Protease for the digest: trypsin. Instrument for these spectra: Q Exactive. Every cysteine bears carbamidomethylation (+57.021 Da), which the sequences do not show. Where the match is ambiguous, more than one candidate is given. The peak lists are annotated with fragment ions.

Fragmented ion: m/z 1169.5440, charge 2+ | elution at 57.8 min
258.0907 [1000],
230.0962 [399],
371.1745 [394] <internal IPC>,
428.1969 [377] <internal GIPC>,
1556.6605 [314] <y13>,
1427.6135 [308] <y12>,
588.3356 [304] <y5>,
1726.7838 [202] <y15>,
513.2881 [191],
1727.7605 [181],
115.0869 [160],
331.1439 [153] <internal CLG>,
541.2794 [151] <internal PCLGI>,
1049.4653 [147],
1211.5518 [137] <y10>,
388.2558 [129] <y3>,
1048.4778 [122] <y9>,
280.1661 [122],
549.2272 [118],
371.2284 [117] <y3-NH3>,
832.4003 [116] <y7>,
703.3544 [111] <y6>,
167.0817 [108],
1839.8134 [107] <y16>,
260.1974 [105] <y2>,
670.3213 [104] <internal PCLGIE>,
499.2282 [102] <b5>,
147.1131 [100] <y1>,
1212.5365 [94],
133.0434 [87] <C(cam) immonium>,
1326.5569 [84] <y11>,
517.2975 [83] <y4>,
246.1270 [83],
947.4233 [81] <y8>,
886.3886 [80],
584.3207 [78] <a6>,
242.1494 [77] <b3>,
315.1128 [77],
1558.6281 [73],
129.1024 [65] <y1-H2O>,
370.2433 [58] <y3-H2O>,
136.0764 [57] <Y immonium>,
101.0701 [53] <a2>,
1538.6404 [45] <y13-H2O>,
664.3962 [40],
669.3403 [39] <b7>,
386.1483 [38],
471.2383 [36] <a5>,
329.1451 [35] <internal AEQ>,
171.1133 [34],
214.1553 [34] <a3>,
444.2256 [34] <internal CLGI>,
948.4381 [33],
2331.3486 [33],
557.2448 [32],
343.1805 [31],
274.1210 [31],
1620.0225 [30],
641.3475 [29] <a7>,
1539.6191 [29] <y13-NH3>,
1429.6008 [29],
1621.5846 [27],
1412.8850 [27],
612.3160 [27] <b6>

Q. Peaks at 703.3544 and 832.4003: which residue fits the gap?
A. Taking the difference yields 129.0459, in agreement with glutamate (E), residue mass 129.0426.

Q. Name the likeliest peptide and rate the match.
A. AGIPCLGIETDYTDEDAEQLK (0.99)

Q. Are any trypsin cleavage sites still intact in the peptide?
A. There are none.

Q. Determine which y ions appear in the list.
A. y1, y2, y3, y4, y5, y6, y7, y8, y9, y10, y11, y12, y13, y15 and y16.

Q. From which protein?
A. (R)-2-hydroxyglutaryl-CoA dehydratase subunit beta (TPE_0431, S5ZK33, Treponema pedis), residues 387 to 407.

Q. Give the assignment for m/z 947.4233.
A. m/z 947.4233 is identified as y8, representing the last 8 residues (DEDAEQLK), charge 1+.